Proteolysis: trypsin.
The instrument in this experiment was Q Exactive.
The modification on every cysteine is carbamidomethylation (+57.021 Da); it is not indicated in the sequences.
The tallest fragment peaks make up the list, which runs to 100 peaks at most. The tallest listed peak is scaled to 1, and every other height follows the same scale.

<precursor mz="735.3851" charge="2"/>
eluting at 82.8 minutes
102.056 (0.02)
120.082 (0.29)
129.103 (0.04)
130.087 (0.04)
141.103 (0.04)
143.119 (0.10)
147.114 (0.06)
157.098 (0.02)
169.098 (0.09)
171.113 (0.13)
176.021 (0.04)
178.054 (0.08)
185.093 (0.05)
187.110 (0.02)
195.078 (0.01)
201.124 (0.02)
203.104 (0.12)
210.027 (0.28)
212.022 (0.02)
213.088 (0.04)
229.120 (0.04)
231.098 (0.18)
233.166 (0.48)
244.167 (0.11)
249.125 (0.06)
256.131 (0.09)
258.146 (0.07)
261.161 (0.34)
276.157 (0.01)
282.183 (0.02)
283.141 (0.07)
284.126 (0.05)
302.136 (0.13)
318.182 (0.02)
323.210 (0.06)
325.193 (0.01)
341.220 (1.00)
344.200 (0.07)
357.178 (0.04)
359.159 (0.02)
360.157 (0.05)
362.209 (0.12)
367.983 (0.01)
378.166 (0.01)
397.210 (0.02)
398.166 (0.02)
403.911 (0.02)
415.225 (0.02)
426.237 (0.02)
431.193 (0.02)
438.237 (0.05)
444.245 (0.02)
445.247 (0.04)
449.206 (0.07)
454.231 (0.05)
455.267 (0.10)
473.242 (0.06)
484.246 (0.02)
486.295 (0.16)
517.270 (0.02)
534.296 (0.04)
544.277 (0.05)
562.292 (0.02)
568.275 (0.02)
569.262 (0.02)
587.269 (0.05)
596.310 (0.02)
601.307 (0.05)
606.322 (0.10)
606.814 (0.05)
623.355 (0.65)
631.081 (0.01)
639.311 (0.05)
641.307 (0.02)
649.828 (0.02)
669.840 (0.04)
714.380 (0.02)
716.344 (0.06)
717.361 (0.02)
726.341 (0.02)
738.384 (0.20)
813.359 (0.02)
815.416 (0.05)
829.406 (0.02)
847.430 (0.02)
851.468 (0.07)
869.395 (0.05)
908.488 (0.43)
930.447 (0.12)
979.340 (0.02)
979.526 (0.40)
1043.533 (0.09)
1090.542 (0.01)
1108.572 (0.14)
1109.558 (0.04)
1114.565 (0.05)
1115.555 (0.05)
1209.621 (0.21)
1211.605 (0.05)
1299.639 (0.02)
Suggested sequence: LFTEAGLDPANPPK [confident]
PTMs: none | Elemental formula: C67H104N16O21 | Cleavages seen: 11 of 13
Identified fragments:
102.056,immonium E
120.082,immonium F
129.103,y1-H2O
130.087,y1-NH3
141.103,PA-CO internal
147.114,y1
169.098,PA internal
185.093,DP-CO internal
201.124,LD-CO internal
203.104,TE-CO internal
213.088,DP internal
229.120,LD internal
231.098,TE internal
233.166,a2
244.167,y2
249.125,FT internal
261.161,b2
283.141,PAN internal
284.126,DPA internal
302.136,TEA internal
323.210,y3-H2O
341.220,y3
344.200,b3-H2O
357.178,AGLD internal
359.159,TEAG internal
360.157,FTE-H2O internal
362.209,b3
378.166,FTE internal
397.210,LDPA internal
426.237,y8 2+
438.237,y4-NH3
449.206,FTEA internal
455.267,y4
473.242,b4-H2O
534.296,a5
544.277,b5-H2O
562.292,b5
596.310,y12-H2O 2+
601.307,b6-H2O
623.355,y6
669.840,y13-H2O 2+
714.380,b7-H2O
738.384,y7
847.430,b8
851.468,y8
908.488,y9
979.526,y10
1108.572,y11
1209.621,y12
Probable second peptide in the scan: AVSPALDVDDPIEK (2+), giving b2 171.113, b3 258.146, y2 276.157, y4 486.295, y7 815.416, y8 930.447, y9 1043.533, y10 1114.565